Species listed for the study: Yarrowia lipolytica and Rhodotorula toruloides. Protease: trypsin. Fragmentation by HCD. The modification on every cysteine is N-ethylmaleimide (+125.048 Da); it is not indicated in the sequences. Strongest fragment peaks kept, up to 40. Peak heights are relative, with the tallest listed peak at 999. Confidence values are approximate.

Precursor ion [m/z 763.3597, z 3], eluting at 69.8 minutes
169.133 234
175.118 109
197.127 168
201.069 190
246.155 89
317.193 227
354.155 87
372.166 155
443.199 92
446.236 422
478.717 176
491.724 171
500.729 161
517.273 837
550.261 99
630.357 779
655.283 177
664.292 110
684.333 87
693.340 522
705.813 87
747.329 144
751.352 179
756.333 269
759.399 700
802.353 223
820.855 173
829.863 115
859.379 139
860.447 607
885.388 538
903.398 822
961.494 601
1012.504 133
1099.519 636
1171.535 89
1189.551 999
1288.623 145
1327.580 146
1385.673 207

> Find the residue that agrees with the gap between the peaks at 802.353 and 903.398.
The residue mass of threonine (T) is 101.048, which matches the gap of 101.045.

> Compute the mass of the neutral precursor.
Multiplying (m/z − 1.00728) by 3 gives a neutral mass of 2287.057 Da.

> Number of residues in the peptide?
Its length is 20 residues.

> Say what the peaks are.
175.118,y1 +R
246.155,y2 +A
317.193,y3 +A
446.236,y4 +E
517.273,y5 +A
630.357,y6 +L
759.399,y7 +E
860.447,y8 +T
961.494,y9 +T
1189.551,y10 +C
1288.623,y11 +V
1385.673,y12 +P
693.340,y12++
372.166,b3 +FSH
655.283,b6 +PAD
802.353,b7 +F
903.398,b8 +T
500.729,b9++ +P
1099.519,b10 +V
550.261,b10++
1327.580,b11 +C
664.292,b11++
829.863,b14++ +TTE
1171.535,y10-H2O
684.333,y12-H2O++
354.155,b3-H2O
885.388,b8-H2O
443.199,b8-H2O++
491.724,b9-H2O++
705.813,b12-H2O++
756.333,b13-H2O++
820.855,b14-H2O++
169.133,PV-CO internal
197.127,PV internal

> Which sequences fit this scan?
FSHPADFTPVCTTELAEAAR [0.99]

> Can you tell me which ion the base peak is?
You are looking at y10 at m/z 1189.551, which corresponds to the last 10 residues (CTTELAEAAR), charge 1+.